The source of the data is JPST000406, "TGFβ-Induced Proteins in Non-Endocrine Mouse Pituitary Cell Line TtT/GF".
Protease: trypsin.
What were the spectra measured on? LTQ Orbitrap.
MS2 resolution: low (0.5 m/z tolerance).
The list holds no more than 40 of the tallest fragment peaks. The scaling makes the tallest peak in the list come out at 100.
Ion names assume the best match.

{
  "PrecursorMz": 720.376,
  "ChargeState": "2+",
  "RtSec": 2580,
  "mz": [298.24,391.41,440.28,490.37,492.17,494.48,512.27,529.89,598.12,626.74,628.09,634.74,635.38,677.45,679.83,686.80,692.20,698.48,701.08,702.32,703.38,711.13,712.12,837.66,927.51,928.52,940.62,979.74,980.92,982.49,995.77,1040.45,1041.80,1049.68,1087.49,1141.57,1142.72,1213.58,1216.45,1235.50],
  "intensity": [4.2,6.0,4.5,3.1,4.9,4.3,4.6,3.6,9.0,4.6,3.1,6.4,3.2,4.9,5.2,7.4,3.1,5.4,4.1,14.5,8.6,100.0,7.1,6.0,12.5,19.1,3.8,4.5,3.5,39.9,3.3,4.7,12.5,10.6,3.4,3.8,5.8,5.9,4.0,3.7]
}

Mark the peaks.
598.12 -> y5, 928.52 -> y8, 1041.80 -> y9, 1142.72 -> y10, 1213.58 -> y11, 298.24 -> b3, 512.27 -> b5, 1087.49 -> b10, 1216.45 -> b11, 494.48 -> b5-H2O, 711.13 -> p-H2O++

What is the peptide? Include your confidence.
ILATLSENNMEAK[Label:13C(6)] - 0.99

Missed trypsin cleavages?
No missed sites.